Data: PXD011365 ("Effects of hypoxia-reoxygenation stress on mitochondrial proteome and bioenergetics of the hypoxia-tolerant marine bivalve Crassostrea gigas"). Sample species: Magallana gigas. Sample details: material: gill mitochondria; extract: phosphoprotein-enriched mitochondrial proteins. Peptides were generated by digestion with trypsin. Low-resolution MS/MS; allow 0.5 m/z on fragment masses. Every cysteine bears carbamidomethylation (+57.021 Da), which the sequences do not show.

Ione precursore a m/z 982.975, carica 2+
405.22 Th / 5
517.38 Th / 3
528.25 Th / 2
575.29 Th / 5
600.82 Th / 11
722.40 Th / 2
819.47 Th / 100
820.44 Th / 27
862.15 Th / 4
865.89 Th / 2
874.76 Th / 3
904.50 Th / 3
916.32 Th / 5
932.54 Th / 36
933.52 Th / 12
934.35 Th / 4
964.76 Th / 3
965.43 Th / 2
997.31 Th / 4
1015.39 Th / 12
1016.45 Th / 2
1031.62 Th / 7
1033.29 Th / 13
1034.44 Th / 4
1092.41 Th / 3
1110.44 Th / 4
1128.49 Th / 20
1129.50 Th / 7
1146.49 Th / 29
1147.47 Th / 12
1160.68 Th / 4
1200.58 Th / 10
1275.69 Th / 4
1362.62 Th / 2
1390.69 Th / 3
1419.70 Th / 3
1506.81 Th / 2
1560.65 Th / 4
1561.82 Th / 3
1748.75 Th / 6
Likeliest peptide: ELTDSGSDEVLPFGITER
Confidence in the match: 99%
Competing matches: nothing close
Chemical formula: C84H133N21O33 | Theoretical neutral mass: 1963.9375 Da | Cleavages seen: 10 of 17 | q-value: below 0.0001 | Species: Magallana gigas | Observed mass: 1963.935 Da
Peak identities:
ion	m/z
y7	819.47
y8	932.54
b11	1146.49
y7 iso1	820.44
b11-H2O	1128.49
b10	1033.29
b10-H2O	1015.39
y8 iso1	933.52
b11 iso1	1147.47
y9	1031.62
b11-H2O iso1	1129.50
y3	405.22
b9-H2O	916.32
b15	1560.65
b10 iso1	1034.44
y10	1160.68
y16(2+)	862.15
b9	934.35
y11	1275.69
b15 iso1	1561.82
b13	1390.69
b5-H2O	528.25
y14	1506.81
y6	722.40